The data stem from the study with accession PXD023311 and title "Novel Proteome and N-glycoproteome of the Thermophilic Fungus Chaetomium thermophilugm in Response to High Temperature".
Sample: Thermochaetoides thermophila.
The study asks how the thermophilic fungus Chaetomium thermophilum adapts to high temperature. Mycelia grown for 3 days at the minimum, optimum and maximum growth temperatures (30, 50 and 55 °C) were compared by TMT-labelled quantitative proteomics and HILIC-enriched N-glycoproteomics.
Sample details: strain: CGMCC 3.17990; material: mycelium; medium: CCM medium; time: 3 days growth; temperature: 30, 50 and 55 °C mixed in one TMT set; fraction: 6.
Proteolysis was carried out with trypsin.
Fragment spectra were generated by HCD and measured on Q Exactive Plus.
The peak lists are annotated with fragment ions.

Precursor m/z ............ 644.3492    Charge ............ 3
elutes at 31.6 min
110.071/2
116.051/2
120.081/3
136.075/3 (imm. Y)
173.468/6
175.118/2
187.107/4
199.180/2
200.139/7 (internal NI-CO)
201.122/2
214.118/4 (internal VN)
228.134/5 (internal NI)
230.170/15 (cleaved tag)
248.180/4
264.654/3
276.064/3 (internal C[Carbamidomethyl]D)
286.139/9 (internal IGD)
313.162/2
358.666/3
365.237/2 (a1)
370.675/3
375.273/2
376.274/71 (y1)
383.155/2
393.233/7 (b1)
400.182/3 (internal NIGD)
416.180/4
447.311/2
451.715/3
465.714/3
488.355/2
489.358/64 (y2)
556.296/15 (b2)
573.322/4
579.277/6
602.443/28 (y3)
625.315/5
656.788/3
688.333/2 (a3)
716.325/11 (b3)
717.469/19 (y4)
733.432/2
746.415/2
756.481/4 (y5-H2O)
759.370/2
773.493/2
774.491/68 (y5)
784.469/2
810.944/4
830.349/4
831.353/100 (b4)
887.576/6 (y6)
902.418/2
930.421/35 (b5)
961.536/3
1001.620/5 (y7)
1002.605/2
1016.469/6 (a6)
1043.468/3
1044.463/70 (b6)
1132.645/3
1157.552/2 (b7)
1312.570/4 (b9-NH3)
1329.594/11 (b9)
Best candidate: [TMT6plex]-YYC[Carbamidomethyl]DVNIGDLIK[TMT6plex], 0.99
Modifications: a TMT 6/10/11-plex tag on the N-terminus, carbamidomethylation on C3 and a TMT 6/10/11-plex tag on K12 | Elemental formula: C82[13C]8H141N17[15N]2O25S | Monoisotopic mass: 1930.0276 Da | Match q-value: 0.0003 | From protein: DNA replication licensing factor MCM5 (CTHT_0028550, G0S7R5) | Position in protein: 58-69 | Order taken from the database: none